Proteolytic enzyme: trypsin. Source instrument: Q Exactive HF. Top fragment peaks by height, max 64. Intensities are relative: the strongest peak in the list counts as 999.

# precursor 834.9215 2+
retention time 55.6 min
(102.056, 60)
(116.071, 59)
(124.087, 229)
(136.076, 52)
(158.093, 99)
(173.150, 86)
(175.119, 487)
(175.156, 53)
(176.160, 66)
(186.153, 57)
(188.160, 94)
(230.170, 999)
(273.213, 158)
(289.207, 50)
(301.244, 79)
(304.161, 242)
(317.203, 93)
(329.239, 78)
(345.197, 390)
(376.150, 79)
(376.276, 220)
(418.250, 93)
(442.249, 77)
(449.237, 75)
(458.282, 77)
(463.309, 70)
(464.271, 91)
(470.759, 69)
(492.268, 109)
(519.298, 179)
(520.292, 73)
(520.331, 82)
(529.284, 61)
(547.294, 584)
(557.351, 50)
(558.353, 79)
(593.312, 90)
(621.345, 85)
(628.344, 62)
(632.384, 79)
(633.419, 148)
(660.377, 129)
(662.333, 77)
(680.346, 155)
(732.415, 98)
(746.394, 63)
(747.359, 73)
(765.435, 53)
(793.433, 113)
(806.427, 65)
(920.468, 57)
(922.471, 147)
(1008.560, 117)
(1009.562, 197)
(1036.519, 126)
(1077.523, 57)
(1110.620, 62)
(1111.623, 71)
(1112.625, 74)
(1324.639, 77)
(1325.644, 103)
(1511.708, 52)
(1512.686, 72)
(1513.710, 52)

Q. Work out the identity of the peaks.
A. immonium E 102.056; y1-NH3 158.093; y1 175.119; cleaved tag 230.170; y2 304.161; a1 317.203; b1 345.197; int FTSL 449.237; a2 464.271; b2 492.268; b3 593.312; b4-H2O 662.333; b4 680.346; y6 747.359; a5 765.435; b5 793.433; b6 922.471; b7 1036.519; y11 1324.639; y11 M+1 1325.644

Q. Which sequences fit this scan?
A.
* [TMT6plex]-DFTSLENTVEER (0.99)
Likely also present: [TMT6plex]-STEIPYDLGSK[TMT6plex] [z=2] - y1 376.276; b2 418.250; y2 463.309; y3 520.331; b3 547.294; b4 660.377; y7 1008.560